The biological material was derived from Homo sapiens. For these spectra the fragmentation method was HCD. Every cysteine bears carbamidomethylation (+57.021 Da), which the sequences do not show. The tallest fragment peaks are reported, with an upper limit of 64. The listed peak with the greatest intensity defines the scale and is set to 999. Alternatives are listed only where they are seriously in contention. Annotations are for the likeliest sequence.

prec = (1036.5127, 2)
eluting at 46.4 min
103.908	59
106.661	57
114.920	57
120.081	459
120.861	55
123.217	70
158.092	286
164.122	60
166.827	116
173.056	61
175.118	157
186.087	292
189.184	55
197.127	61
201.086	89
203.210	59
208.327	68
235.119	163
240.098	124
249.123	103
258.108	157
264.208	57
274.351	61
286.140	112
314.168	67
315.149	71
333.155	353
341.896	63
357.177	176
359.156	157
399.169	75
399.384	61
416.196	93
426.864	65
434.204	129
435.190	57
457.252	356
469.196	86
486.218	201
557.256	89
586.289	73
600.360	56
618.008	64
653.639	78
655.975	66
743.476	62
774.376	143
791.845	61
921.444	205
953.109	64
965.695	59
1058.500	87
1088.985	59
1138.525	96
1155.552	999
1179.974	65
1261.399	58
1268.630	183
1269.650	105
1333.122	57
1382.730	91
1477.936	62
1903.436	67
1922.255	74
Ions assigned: y1 +R = 175.118, y4 +GPQ = 457.252, y5 +E = 586.289, y7 +ST = 774.376, y8 +F = 921.444, y9 +H = 1058.500, y10 +P = 1155.552, y11 +L = 1268.630, b2 +NA = 186.087, b3 +F = 333.155, b4 +T = 434.204, y10-NH3 = 1138.525, b3-H2O = 315.149, b4-H2O = 416.196, a2 = 158.092, internal PH = 235.119, internal EQ-H2O = 240.098, internal FT = 249.123, internal EQ = 258.108, internal TEQ = 359.156, imm(F) = 120.081
Top hit: NAFTEQILPHFSTEGPQR
Conf.: almost certain, 99%
Chemical formula: C92H138N26O29; Theoretical neutral mass: 2071.0123 Da; Explained intensity: 60%; Bonds covered: 11 of 17; Protein match: Quinone oxidoreductase PIG3 (TP53I3, Q53FA7); Position in protein: 279-296; Taxon: Homo sapiens; Observed mass: 2071.011 Da; Residues whose order the peaks leave open: N1-A2, E5-I7, S12-T13, G15-Q17